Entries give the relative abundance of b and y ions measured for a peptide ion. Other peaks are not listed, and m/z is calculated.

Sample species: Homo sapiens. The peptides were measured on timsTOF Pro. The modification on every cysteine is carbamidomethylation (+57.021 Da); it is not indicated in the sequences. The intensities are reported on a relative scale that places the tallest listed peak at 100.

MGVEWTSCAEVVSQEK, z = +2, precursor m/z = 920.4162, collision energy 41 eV
[189.0692 100] = b2
[288.1376 80] = b3
[417.1802 34] = b4
[491.2460 73] = y4
[590.3144 48] = y5
[603.2595 71] = b5
[689.3828 22] = y6
[704.3073 75] = b6
[818.4254 40] = y7
[889.4625 35] = y8
[951.3699 49] = b8
[1049.4932 43] = y9
[1136.5253 80] = y10
[1237.5729 43] = y11
[1250.5181 52] = b11
[1423.6522 46] = y12

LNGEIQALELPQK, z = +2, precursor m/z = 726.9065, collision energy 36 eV
[285.1557 65] = b3
[372.2242 100] = y3
[485.3082 63] = y4
[527.2824 75] = b5
[614.3508 19] = y5
[727.4349 39] = y6
[798.4720 54] = y7
[839.4622 44] = b8
[926.5306 56] = y8
[1039.6146 50] = y9
[1168.6572 21] = y10
[1225.6787 29] = y11
[1339.7216 93] = y12

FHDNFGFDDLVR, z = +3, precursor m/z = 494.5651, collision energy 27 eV
[285.1346 40] = b2
[359.6508 100] = b6^2+
[387.2714 28] = y3
[400.1616 7] = b3
[502.2984 70] = y4
[514.2045 76] = b4
[617.3253 61] = y5
[661.2729 97] = b5
[718.2944 89] = b6
[764.3937 41] = y6
[821.4152 65] = y7
[1095.4166 53] = b9